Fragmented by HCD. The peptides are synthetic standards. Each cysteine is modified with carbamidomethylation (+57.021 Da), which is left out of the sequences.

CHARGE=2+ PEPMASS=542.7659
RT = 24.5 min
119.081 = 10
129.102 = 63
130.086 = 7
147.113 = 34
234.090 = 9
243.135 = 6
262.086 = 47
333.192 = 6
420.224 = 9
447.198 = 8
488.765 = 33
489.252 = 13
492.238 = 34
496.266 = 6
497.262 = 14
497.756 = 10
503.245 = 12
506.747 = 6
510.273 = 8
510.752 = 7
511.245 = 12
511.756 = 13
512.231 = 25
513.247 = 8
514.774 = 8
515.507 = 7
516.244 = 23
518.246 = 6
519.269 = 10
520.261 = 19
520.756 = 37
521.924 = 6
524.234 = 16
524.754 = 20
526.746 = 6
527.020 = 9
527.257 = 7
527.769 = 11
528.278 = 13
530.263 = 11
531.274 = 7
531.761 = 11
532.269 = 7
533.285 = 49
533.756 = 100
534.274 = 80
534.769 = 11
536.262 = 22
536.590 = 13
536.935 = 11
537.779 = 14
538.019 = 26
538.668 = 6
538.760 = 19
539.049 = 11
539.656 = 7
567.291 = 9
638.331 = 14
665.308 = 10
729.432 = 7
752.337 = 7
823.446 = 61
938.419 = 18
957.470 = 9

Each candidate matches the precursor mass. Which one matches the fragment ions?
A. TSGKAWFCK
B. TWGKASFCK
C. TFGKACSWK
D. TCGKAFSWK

Which one? D, TCGKAFSWK. Matches (b and y ions) = 3 for A, 3 for B, 7 for C and 12 for D.

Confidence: 99%
Ion assignments: y(1)-H2O+ = 129.102 | y(1)-NH3+ = 130.086 | y(1)+ = 147.113 | a(2)+ = 234.090 | b(2)+ = 262.086 | y(2)+ = 333.192 | y(3)+ = 420.224 | b(4)+ = 447.198 | y(8)++ = 492.238 | prec-H2O++ = 533.756 | y(4)+ = 567.291 | y(5)+ = 638.331 | b(6)+ = 665.308 | b(7)+ = 752.337 | y(7)+ = 823.446 | b(8)+ = 938.419